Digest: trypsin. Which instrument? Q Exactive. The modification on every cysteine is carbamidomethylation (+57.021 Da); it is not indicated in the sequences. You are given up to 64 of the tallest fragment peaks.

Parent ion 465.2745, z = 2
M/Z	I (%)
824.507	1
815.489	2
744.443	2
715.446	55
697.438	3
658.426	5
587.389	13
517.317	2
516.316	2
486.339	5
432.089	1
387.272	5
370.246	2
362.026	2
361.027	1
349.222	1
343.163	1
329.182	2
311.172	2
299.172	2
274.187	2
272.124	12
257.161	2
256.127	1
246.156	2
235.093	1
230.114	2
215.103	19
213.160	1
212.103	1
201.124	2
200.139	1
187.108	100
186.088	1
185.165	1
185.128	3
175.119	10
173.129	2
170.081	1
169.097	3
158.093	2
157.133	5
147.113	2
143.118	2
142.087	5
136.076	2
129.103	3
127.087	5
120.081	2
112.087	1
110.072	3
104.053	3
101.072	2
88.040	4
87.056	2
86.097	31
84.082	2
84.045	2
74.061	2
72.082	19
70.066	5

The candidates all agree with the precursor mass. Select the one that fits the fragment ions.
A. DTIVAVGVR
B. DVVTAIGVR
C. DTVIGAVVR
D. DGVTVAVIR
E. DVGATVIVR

Answer: E
Matched ions (b and y): 2 for A, 4 for B, 2 for C, 4 for D and 10 for E.

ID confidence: 99%
Peak assignments: 72.082 is Imm-V | 74.061 is Imm-T | 86.097 is Imm-L/I | 88.040 is a1 | 112.087 is Imm-R-NH3 | 158.093 is y1-NH3 | 173.129 is int. TV-CO | 175.119 is y1 | 185.165 is int. VI-CO | 187.108 is a2 | 201.124 is int. TV | 212.103 is int. GAT-H2O | 213.160 is int. VI | 215.103 is b2 | 230.114 is int. GAT | 257.161 is y2-NH3 | 272.124 is b3 | 274.187 is y2 | 329.182 is int. VGAT | 343.163 is b4 | 349.222 is y7-H2O 2+ | 370.246 is y3-NH3 | 387.272 is y3 | 486.339 is y4 | 587.389 is y5 | 658.426 is y6 | 697.438 is y7-H2O | 715.446 is y7